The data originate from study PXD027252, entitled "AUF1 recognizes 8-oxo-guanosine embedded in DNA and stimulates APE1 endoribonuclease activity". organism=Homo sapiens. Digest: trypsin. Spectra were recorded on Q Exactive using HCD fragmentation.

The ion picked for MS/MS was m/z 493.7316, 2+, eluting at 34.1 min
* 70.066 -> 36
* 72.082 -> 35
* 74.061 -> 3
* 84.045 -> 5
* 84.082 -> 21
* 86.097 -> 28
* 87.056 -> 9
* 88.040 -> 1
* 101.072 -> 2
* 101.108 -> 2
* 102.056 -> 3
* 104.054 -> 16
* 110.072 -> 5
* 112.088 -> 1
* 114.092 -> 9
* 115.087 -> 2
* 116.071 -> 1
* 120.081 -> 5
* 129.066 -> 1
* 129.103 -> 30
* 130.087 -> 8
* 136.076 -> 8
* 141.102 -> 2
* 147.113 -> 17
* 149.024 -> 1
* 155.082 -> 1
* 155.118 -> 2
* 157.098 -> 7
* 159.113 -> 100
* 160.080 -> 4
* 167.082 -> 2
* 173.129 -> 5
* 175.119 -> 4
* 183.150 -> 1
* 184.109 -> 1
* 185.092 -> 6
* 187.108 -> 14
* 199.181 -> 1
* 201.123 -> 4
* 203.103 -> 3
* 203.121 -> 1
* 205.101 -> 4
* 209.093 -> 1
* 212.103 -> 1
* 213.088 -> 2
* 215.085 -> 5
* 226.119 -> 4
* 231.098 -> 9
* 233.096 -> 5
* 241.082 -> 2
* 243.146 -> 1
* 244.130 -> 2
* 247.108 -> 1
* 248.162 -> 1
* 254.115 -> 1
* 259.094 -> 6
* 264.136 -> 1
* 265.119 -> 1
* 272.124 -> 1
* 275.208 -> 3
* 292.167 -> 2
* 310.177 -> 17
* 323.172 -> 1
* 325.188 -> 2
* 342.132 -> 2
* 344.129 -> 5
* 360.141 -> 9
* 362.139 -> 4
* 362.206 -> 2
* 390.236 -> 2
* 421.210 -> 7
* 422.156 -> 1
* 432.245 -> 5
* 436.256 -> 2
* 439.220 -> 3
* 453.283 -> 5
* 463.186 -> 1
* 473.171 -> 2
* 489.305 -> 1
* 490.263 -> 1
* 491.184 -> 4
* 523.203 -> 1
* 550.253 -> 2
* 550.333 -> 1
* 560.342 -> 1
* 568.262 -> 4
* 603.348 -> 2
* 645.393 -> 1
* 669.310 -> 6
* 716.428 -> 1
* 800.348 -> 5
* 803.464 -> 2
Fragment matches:
147.113 y1
310.177 y2
439.220 y3
568.262 y4
669.310 y5
800.348 y6
187.108 b2
129.103 y1-H2O
130.087 y1-NH3
292.167 y2-H2O
421.210 y3-H2O
550.253 y4-H2O
159.113 a2
203.103 int. TE-CO
205.101 int. MT-CO
213.088 int. TE-H2O
215.085 int. MT-H2O
231.098 int. TE
233.096 int. MT
241.082 int. EE-H2O
259.094 int. EE
342.132 int. TEE-H2O
344.129 int. MTE-H2O
360.141 int. TEE
362.139 int. MTE
422.156 int. EEY
491.184 int. MTEE
523.203 int. TEEY
72.082 V immonium
74.061 T immonium
84.045 E-H2O immonium
84.082 K-NH3 immonium
101.108 K immonium
102.056 E immonium
104.054 M immonium
136.076 Y immonium
Proposed sequence: SVMTEEYK (high)
Modifications: none
Molecular formula: C42H67N9O16S
Matched intensity: 65%
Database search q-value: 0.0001
Organism: Homo sapiens
Residues the ladder does not order: S1-V2